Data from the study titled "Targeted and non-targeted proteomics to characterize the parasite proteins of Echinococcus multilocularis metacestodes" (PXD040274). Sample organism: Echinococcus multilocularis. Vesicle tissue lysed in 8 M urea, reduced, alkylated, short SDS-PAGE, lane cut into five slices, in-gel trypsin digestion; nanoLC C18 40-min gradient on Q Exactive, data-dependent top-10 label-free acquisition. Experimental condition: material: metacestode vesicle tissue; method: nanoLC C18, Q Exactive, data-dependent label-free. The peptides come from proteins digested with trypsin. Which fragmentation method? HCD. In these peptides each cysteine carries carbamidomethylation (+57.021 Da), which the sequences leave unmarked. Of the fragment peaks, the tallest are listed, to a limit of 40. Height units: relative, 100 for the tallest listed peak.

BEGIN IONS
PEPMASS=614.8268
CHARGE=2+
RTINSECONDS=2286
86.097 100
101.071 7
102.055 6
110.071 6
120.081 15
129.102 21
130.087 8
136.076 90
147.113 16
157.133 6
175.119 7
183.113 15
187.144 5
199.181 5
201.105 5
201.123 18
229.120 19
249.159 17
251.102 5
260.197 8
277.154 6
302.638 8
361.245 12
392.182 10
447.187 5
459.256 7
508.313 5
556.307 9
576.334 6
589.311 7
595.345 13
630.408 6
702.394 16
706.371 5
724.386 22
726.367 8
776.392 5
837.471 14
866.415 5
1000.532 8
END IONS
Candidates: {"LDYLESFTIK": "99%"}
Elemental formula: C58H89N11O18
Mass error: +0.3 ppm
Matched intensity: 75%
Bonds covered: 8 of 9
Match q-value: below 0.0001
From protein: Protein TFG (A0A068Y6Q3)
Protein positions: 53-62
Measured neutral mass: 1227.639 Da
What each peak is: 147.113 y(1) +K, 260.197 y(2) +I, 361.245 y(3) +T, 508.313 y(4) +F, 595.345 y(5) +S, 724.386 y(6) +E, 837.471 y(7) +L, 1000.532 y(8) +Y, 229.120 b(2) +LD, 392.182 b(3) +Y, 129.102 y(1)-H2O, 130.087 y(1)-NH3, 706.371 y(6)-H2O, 201.123 a(2), 249.159 internal YL-CO, 277.154 internal YL, 86.097 imm(L/I), 102.055 imm(E), 120.081 imm(F), 136.076 imm(Y)